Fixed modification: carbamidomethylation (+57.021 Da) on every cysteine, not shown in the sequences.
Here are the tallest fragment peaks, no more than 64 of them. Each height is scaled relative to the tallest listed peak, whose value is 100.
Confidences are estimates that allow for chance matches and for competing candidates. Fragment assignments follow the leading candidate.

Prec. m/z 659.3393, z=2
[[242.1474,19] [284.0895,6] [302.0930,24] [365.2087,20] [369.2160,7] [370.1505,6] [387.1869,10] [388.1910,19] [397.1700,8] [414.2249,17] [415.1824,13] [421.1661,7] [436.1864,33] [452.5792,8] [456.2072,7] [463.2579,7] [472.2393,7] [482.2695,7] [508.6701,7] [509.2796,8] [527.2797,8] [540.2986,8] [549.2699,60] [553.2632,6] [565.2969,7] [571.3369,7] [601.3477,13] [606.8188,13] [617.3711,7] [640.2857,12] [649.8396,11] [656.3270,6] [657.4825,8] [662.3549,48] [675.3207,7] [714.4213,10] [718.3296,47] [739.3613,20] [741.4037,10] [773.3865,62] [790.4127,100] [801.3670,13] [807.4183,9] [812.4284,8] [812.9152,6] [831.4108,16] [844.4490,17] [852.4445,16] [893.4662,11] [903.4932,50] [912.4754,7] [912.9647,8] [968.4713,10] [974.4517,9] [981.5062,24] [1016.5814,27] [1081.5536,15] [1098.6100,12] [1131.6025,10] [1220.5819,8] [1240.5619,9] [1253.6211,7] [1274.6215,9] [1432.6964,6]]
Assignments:
- y3 +CEK, 436.19
- y4 +L, 549.27
- y5 +I, 662.35
- y6 +Q, 790.41
- y7 +I, 903.49
- y8 +L, 1016.58
- y9 +D, 1131.60
- b4, 415.18
- b6 +IQ, 656.33
- y6-NH3, 773.39
- b3-H2O, 284.09
- b4-H2O, 397.17
- a4, 387.19
ID: GEDLIQILCEK
Certainty: very strong
Calculated mass: 1316.6646 Da
Explained intensity: 43%
Cleavages seen: 7 of 10
Protein: Hematopoietic progenitor cell antigen CD34 (Cd34, Q64314)
Protein positions: 204-214
Protein's organism: Mus musculus
Neutral mass: 1316.664 Da
Residues whose order the peaks leave open: G1-E2, C9-K11

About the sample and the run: Origin (species): Mus musculus. Sample details: material: sperm from caudal epididymis; time: 8 weeks old; multiplexed genotypes: Tmem232 knockout and wild type. The digesting enzyme was trypsin. Acquisition instrument: timsTOF Pro. The software merged each recognised isotope cluster into one peak at charge 1.